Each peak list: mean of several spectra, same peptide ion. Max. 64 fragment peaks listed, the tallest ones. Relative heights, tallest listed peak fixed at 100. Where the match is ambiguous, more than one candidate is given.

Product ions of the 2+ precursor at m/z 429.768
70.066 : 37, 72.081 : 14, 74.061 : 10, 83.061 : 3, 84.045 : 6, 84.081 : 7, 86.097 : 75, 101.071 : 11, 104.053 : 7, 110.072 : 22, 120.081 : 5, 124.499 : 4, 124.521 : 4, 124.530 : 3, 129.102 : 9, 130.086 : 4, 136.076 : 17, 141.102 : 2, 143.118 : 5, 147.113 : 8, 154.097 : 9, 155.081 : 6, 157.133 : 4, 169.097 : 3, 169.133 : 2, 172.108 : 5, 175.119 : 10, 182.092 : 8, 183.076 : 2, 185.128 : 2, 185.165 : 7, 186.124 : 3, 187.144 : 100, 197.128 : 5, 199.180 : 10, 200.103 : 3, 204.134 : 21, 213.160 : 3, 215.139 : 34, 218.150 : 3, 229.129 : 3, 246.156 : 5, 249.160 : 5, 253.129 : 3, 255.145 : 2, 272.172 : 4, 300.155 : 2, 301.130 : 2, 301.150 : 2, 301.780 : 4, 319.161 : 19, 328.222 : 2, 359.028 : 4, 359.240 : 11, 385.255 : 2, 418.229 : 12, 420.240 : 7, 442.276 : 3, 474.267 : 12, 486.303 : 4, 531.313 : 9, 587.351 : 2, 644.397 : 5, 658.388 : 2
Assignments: 147.113 is y1 +K, 204.134 is y2 +G, 319.161 is y3 +D, 418.229 is y4 +V, 531.313 is y5 +L, 644.397 is y6 +I, 215.139 is b2 +TL, 328.222 is b3 +I, 129.102 is y1-H2O, 130.086 is y1-NH3, 186.124 is y2-H2O, 301.150 is y3-H2O, 197.128 is b2-H2O, 74.061 is a1, 187.144 is a2, 185.165 is LV-CO internal, 213.160 is LV internal, 72.081 is V immonium, 84.081 is K-NH3 immonium, 86.097 is L/I immonium
Candidate sequences:
#1 TLILVDGK 0.99
Mods: none
Elemental formula: C39H71N9O12
Monoisotopic mass: 857.5222 Da
Intensity explained: 56%
Cleavages seen: 6 of 7
From protein: Colicin I receptor (cirA, P17315)
Species: Escherichia coli

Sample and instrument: In terms of species, the sample is from Escherichia coli. Fragmentation: HCD.